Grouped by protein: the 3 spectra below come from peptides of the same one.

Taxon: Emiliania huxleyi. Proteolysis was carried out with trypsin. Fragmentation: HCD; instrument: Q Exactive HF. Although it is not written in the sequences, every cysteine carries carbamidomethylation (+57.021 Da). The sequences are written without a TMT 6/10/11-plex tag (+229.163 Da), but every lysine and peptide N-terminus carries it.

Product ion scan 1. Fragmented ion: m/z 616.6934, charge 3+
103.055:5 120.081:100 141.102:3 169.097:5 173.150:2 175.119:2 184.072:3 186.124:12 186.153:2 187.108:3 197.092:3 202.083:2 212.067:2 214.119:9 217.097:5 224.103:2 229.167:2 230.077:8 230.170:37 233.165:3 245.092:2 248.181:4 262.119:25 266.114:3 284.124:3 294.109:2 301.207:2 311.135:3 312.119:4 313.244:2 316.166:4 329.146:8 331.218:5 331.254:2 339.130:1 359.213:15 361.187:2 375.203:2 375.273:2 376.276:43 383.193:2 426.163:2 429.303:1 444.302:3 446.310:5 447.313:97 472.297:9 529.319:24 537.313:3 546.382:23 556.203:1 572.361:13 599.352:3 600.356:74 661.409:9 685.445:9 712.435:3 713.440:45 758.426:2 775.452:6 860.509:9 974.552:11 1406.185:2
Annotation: 120.081: imm F | 186.124: int(NV-CO) | 202.083: int(ND-CO) | 214.119: int(NV) | 230.077: int(ND) | 230.170: intact tag | 262.119: int(FN) | 329.146: int(VND) | 331.218: a1+ | 359.213: b1+ | 361.187: int(FNV) | 375.203: int(IFN) | 376.276: y1+ | 429.303: y2-H2O+ | 444.302: a2+ | 447.313: y2+ | 472.297: b2+ | 529.319: b3+ | 546.382: y3+ | 572.361: a4+ | 600.356: b4+ | 661.409: y4+ | 685.445: a5+ | 713.440: b5+ | 758.426: y5-NH3+ | 775.452: y5+ | 860.509: b6+ | 974.552: b7+
Top candidate: EIGAIFNVNDVAK
Estimated confidence: 99%
Lower-ranked matches: none

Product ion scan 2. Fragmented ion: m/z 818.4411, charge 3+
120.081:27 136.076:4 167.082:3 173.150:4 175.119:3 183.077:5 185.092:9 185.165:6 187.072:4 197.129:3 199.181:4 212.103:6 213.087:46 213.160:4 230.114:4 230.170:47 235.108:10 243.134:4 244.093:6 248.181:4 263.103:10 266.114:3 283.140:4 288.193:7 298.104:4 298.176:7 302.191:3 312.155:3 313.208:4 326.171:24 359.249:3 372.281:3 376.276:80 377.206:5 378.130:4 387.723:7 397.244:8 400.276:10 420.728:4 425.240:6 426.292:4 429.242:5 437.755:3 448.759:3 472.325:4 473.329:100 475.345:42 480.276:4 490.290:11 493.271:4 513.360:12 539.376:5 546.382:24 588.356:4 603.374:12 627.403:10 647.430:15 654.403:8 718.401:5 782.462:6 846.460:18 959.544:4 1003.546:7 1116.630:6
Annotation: 120.081: imm F | 230.170: intact tag | 359.249: y1-NH3+ | 376.276: y1+ | 377.206: b1+ | 378.130: int(DFD) | 426.292: b2-CH4SO+ | 475.345: y2+ | 490.290: b2+ | 539.376: b3-CH4SO+ | 546.382: y3+ | 603.374: b3+ | 647.430: y4+ | 654.403: b4-CH4SO+ | 718.401: b4+ | 782.462: b5-CH4SO+ | 846.460: b5+ | 959.544: b6+
Top candidate: M(+15.99)LIDQIEADFDAAQTAVK
Estimated confidence: 99%
Lower-ranked matches: none
Another precursor seems to contribute: GLINM(+15.99)TQIPDIVILVDPK [z=3] - 400.276: b2+ | 473.329: y2+ | 513.360: b3+ | 588.356: y3+ | 627.403: b4+ | 1003.546: b7+ | 1116.630: b8+

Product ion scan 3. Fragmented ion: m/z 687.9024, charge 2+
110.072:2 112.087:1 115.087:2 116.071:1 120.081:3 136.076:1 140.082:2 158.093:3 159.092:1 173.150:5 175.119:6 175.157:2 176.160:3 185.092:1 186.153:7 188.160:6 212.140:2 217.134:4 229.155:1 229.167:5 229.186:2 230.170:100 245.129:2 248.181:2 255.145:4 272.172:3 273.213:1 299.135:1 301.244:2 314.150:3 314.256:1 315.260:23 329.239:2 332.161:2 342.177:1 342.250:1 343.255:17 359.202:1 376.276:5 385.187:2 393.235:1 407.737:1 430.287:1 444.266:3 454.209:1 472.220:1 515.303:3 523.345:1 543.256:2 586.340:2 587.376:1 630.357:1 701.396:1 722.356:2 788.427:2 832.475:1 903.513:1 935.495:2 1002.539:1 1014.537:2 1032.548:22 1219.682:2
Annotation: 112.087: imm R-NH3 | 120.081: imm F | 158.093: y1-NH3+ | 175.119: y1+ | 230.170: intact tag | 255.145: y2-NH3+ | 272.172: y2+ | 314.150: int(PFS-H2O) | 315.260: a1+ | 332.161: int(PFS) | 342.177: y3-NH3+ | 343.255: b1+ | 359.202: y3+ | 587.376: b3+ | 630.357: y6+ | 701.396: y7+ | 788.427: y8+ | 832.475: b6+ | 903.513: b7+ | 935.495: y9+ | 1014.537: y10-H2O+ | 1032.548: y10+
Top candidate: IPFSASALSPR
Estimated confidence: 99%
Lower-ranked matches: none

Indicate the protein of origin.
Fe/B12 periplasmic-binding domain-containing protein (EMIHUDRAFT_54552, R1EBU0).

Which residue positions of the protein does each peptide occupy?
EIGAIFNVNDVAK (150-162), MLIDQIEADFDAAQTAVK (163-180), IPFSASALSPR (291-301).

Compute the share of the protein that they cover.
The protein has 302 residues and they cover 42 of them (14%).